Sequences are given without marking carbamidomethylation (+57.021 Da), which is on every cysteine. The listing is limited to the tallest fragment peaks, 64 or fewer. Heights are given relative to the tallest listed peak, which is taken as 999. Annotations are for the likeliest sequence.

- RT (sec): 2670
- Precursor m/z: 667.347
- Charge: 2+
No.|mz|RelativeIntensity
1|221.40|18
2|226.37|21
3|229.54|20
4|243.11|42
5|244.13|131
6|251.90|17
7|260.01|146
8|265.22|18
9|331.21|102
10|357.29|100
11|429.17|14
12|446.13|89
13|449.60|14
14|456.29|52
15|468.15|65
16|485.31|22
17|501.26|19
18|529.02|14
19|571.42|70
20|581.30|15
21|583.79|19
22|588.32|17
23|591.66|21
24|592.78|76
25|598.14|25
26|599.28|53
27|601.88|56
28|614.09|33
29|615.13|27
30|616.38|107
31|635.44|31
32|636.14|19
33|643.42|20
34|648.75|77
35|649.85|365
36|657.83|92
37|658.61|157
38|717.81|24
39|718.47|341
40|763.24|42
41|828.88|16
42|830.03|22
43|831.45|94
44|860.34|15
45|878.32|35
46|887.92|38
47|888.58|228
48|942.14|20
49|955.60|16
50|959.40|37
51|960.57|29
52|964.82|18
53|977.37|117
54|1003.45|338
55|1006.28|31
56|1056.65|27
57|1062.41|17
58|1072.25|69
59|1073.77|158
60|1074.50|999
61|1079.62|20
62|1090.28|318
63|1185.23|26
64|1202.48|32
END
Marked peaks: [(244.13, "y2"), (357.29, "y3"), (456.29, "y4"), (571.42, "y5"), (718.47, "y6"), (831.45, "y7"), (888.58, "y8"), (1003.45, "y9"), (1074.50, "y10"), (1202.48, "y11"), (601.88, "y11++"), (260.01, "b2"), (331.21, "b3"), (446.13, "b4"), (616.38, "b6"), (763.24, "b7"), (878.32, "b8"), (977.37, "b9"), (1090.28, "b10"), (1056.65, "y10-H2O"), (243.11, "b2-NH3"), (485.31, "b5-H2O"), (598.14, "b6-H2O"), (599.28, "b6-NH3"), (959.40, "b9-H2O"), (658.61, "parent-H2O++"), (960.57, "b9-H2O M+1")]
Top candidate: MQADGIFDVLPK, confident
Elemental formula: C60H96N14O18S; Calculated mass: 1332.6748 Da; Backbone bonds with an ion: 10 of 11; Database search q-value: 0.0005; Protein match: Small ribosomal subunit protein uS2 (rpsB, A0A136WF63); Position in protein: 120-131; Taxon: Anaerotignum neopropionicum; Neutral mass: 1332.679 Da; Order not fixed by the main ion series: P11-K12

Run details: Organisms in this study: Acetobacterium wieringae and Anaerotignum neopropionicum DSM 3847. Sample conditions: strain: Acetobacterium wieringae strain JM + Anaerotignum neopropionicum DSM 3847; material: cell pellet; treatment: carbon monoxide with 20 mM acetate; medium: basal medium with 1 mM formate, 0.1 g/L yeast extract, 20 mM acetate, CO/N2/CO2 (50:30:20) headspace; time: day 15; extract: SDS lysate, in-gel trypsin digest; fraction: gel slice 3. The proteins had been digested by trypsin. MS2 spectra: CID, acquired on LTQ Orbitrap. Fragment m/z values are accurate only to about 0.5.